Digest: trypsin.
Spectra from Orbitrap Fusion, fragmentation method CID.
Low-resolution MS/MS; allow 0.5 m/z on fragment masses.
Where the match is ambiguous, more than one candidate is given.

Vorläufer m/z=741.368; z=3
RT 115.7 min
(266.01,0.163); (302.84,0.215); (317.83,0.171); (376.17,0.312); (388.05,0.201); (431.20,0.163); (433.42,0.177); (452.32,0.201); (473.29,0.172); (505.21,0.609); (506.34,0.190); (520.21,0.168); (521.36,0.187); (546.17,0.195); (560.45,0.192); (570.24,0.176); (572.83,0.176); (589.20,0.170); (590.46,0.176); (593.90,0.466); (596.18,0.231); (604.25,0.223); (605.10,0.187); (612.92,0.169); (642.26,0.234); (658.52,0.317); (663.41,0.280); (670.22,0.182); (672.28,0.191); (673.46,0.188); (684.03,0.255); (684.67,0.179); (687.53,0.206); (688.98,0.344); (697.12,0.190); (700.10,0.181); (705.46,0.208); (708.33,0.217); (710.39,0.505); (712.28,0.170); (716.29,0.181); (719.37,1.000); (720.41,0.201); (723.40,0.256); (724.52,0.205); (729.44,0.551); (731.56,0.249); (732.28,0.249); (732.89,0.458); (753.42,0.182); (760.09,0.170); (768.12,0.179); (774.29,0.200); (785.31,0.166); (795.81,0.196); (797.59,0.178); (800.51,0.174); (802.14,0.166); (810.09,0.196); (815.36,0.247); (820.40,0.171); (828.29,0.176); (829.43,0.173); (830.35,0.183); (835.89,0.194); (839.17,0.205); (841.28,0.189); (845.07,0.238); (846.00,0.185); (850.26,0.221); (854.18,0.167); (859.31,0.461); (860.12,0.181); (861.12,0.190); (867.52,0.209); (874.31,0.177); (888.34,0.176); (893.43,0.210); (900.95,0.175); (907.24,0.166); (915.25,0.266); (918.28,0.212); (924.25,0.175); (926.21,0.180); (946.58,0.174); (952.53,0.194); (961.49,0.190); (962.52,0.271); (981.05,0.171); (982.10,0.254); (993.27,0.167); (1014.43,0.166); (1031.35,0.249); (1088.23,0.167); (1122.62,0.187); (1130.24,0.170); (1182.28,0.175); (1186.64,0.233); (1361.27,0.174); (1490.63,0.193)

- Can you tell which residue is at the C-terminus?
  K (lysine).

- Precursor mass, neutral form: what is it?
  2221.082 Da, i.e. (m/z − 1.00728) × 3.

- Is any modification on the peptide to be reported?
  Yes (carbamidomethylation on C11 and a TMT 6/10/11-plex tag on K17).

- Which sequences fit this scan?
  MVSDINNAWGC[+57.0215]LEQVEK[+229.1629], probability 90%

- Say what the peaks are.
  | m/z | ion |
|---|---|
| 505.21 | y2 |
| 859.31 | b15 2+ |
| 688.98 | y9 2+ |
| 376.17 | y1 |
| 1031.35 | b9 |
| 732.28 | y4 |
| 596.18 | y8 2+ |
| 604.25 | y3 |
| 774.29 | b7 |
| 546.17 | b5 |
| 1490.63 | b13 |
| 506.34 | y2 isotope |